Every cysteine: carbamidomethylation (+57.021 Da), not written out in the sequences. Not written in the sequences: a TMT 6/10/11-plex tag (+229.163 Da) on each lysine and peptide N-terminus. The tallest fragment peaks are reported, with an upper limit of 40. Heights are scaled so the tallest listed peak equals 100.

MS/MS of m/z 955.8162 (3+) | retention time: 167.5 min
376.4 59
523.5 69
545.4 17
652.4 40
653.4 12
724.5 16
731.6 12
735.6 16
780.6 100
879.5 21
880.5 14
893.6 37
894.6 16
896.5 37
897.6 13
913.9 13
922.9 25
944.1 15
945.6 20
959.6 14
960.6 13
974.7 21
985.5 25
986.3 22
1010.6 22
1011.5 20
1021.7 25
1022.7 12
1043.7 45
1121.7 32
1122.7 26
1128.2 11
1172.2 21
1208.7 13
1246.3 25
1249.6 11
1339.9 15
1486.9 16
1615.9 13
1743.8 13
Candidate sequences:
1) IEGGSSN(+0.98)VFSMFEQTQIQEFK 85%
Mods: deamidation on N7; Chemical formula: C122[13C]8H199N27[15N]2O41S; Theoretical neutral mass: 2864.4308 Da; Bond coverage: 13 of 20; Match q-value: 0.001; Stretches of unproven order: I1-V8
What each peak is:
376.4 59 y1+
523.5 69 y2+
545.4 17 ?
652.4 40 y3+
653.4 12 y3+ isotope
724.5 16 ?
731.6 12 ?
735.6 16 ?
780.6 100 y4+
879.5 21 ?
880.5 14 ?
893.6 37 y5+
894.6 16 y5+ isotope
896.5 37 ?
897.6 13 ?
913.9 13 b15-H2O++
922.9 25 b15++
944.1 15 ?
945.6 20 ?
959.6 14 ?
960.6 13 ?
974.7 21 b8+
985.5 25 ?
986.3 22 ?
1010.6 22 ?
1011.5 20 ?
1021.7 25 y6+
1022.7 12 y6+ isotope
1043.7 45 b17++
1121.7 32 b9+
1122.7 26 y7+
1128.2 11 ?
1172.2 21 b19++
1208.7 13 b10+
1246.3 25 ?
1249.6 11 ?
1339.9 15 b11+
1486.9 16 b12+
1615.9 13 b13+
1743.8 13 b14+

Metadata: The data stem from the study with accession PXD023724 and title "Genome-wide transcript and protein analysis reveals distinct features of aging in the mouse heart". Taxonomy: Mus musculus. The sample: strain: Diversity Outbred; material: heart; mixed in run: 10 mice of ages 6, 12 and 18 months, both sexes. Cleavage enzyme: trypsin. Tandem mass spectra were obtained on Orbitrap Fusion by means of CID fragmentation. Low-resolution MS/MS; allow 0.5 m/z on fragment masses.